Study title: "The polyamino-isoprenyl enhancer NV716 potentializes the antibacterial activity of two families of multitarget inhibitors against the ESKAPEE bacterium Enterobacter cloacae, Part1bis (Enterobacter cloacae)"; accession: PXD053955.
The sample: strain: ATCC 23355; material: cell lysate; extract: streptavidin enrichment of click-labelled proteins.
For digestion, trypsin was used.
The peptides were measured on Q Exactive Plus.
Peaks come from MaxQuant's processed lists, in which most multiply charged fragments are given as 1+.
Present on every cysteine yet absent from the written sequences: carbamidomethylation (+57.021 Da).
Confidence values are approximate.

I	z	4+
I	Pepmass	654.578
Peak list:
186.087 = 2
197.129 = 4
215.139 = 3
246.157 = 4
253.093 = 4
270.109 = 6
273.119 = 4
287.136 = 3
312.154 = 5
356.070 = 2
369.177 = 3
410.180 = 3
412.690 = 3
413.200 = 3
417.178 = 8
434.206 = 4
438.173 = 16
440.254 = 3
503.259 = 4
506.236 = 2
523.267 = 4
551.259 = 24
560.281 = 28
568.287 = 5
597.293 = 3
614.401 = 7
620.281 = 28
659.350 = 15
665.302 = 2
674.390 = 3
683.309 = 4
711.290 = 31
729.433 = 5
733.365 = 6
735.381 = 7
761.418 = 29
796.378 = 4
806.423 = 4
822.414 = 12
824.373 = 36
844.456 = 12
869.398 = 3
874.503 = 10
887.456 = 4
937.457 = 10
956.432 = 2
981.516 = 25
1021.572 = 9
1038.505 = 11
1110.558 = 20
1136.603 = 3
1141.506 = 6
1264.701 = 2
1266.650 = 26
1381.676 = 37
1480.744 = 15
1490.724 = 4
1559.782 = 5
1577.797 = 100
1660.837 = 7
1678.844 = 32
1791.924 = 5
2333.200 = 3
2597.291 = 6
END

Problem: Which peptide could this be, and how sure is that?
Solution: HDGQICLLTPVDGVEHDDNLIVR [99%]

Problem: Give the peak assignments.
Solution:
186.087 → int. GQ
197.129 → int. PV
215.139 → int. LT
253.093 → b2
312.154 → int. PVD
369.177 → int. PVDG
410.180 → a4
412.690 → b7^2
438.173 → b4
523.267 → a5
551.259 → b5
560.281 → y15^3
568.287 → b10^2
597.293 → int. PVDGVE
614.401 → y5
711.290 → b6
729.433 → y6
796.378 → a7
824.373 → b7
844.456 → y7
887.456 → y16-H2O^2
937.457 → b8
981.516 → y8
1038.505 → b9
1110.558 → y9
1266.650 → y11
1381.676 → y12
1480.744 → y13
1559.782 → y14-H2O
1577.797 → y14
1660.837 → y15-H2O
1678.844 → y15
1791.924 → y16

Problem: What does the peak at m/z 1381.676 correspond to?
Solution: m/z 1381.676 is y12: the last 12 residues (DGVEHDDNLIVR), charge 1+.